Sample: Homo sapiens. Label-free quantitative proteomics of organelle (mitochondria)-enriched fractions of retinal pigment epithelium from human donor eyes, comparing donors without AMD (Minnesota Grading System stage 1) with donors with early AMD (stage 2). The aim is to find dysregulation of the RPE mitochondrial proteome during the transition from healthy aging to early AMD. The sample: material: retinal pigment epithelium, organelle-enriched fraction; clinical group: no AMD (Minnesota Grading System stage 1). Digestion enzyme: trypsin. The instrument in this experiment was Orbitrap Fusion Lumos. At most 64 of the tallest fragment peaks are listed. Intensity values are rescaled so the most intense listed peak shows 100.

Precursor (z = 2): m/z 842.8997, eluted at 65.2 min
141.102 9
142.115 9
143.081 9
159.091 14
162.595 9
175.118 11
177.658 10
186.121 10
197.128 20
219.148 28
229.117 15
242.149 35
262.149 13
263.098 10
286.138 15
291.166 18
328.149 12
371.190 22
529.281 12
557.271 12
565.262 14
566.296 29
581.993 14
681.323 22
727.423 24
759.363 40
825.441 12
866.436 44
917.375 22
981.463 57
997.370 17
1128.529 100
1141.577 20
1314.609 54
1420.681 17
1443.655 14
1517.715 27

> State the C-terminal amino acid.
Lysine, i.e. K.

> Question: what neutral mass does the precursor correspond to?
1683.785 Da, which is the difference m/z − 1.00728 multiplied by 2.

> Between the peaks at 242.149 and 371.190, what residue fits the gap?
The gap comes to 129.041. The residue that fits is glutamate (E), residue mass 129.043.

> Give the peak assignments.
291.166 is y3 +GSK, 566.296 is y5 +FQ, 681.323 is y6 +D, 866.436 is y8 +GK, 981.463 is y9 +D, 1128.529 is y10 +F, 1314.609 is y11 +W, 1443.655 is y12 +E, 143.081 is b2 +AA, 242.149 is b3 +V, 371.190 is b4 +E, 557.271 is b5 +W, 229.117 is internal-VE, 159.091 is imm W

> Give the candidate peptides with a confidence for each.
AAVEWFDGKDFQGSK (confident, 99%)

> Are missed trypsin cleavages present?
1 altogether: after K9.